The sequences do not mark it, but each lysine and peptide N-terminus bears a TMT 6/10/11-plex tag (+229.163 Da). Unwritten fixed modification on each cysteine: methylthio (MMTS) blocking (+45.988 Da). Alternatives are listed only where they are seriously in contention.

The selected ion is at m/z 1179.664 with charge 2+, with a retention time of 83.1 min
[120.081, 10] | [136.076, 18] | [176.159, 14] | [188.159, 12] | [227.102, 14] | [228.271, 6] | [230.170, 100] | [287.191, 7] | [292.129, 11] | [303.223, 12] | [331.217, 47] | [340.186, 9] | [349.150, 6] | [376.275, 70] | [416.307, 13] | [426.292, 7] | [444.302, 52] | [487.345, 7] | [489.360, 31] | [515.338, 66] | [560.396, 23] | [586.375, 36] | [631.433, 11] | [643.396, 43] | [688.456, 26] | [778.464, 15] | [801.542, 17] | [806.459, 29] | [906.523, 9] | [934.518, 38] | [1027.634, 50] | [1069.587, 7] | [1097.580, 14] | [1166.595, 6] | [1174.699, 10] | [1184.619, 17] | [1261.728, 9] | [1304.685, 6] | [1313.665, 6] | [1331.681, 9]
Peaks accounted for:
  120.081 imm F
  136.076 imm Y
  227.102 internal PE
  230.170 intact tag
  292.129 internal YQ
  303.223 a1
  331.217 b1
  340.186 internal PEL
  349.150 internal GYQ
  376.275 y1
  416.307 a2
  426.292 b2-H2O
  444.302 b2
  487.345 a3
  489.360 y2
  515.338 b3
  560.396 y3
  586.375 b4
  631.433 y4
  643.396 b5
  688.456 y5
  778.464 a6
  801.542 y6
  806.459 b6
  906.523 a7
  934.518 b7
  1027.634 y8
  1069.587 a8
  1097.580 b8
  1166.595 b9-H2O
  1174.699 y9
  1184.619 b9
  1261.728 y10
  1313.665 b10-H2O
  1331.681 b10
First choice: TLAAGYQYSFPELGAALK
How sure: confident, 99%
Modifications: only the fixed ones
Formula: C105[13C]8H174N22[15N]2O30
Cleavages seen: 16 of 17
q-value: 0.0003
From protein: Short chain dehydrogenase/reductase family 39U member 1 (SDR39U1, G1U2N9)
Residues: 273-290
Protein's organism: Oryctolagus cuniculus
Precursor neutral mass: 2357.313 Da

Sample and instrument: The sample originates from Oryctolagus cuniculus. LV myocardium lysed in SDC/urea, TCEP/MMTS, acetone precipitation, Lys-C/trypsin digestion, TMT 10-plex labelling and pooling, high-pH reversed-phase fractionation, microflow (HALO C18, 1 mm) or nanoflow LC on Q Exactive Plus, positive mode MS2. The sample: strain: New Zealand White; material: left ventricular myocardium; tmt channels: daunorubicin-treated and saline control, 3 animals each. The digest was prepared with trypsin. Fragmentation was done with HCD.